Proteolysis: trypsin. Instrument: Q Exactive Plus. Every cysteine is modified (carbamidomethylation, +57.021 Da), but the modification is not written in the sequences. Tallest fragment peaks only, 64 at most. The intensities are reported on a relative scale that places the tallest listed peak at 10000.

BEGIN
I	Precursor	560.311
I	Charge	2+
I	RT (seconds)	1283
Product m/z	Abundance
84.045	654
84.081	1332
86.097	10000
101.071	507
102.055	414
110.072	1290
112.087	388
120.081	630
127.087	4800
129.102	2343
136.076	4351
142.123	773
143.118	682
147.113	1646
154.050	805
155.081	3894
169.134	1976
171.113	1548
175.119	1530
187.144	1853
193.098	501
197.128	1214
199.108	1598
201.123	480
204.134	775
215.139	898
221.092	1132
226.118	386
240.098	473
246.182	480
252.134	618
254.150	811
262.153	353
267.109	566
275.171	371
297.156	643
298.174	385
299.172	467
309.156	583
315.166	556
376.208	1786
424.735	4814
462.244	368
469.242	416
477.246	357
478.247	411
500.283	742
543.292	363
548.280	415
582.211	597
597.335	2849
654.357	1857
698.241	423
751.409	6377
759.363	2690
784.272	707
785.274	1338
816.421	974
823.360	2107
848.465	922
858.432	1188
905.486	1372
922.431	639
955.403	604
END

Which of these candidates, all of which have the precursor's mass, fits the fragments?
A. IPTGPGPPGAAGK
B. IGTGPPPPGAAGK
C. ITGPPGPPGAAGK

Answer: C
Match counts for b and y ions: 9 for A, 9 for B and 13 for C.

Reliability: firm
Assignments: imm L/I (86.10); y9 (751.41); y10^2 (424.74); internal GP-CO (127.09); internal GP (155.08); y7 (597.34); y1-H2O (129.10); y8 (654.36); a2 (187.14); y9^2 (376.21); y1 (147.11); y11 (905.49); imm K-NH3 (84.08); b2-H2O (197.13); y10 (848.47); b2 (215.14); b3-H2O (254.15); y2 (204.13); y6 (500.28); internal PGAA (297.16); internal GPP (252.13); internal GPPG (309.16); y7^2 (299.17); internal PGA (226.12); y3 (275.17); internal PGPPGA (477.25)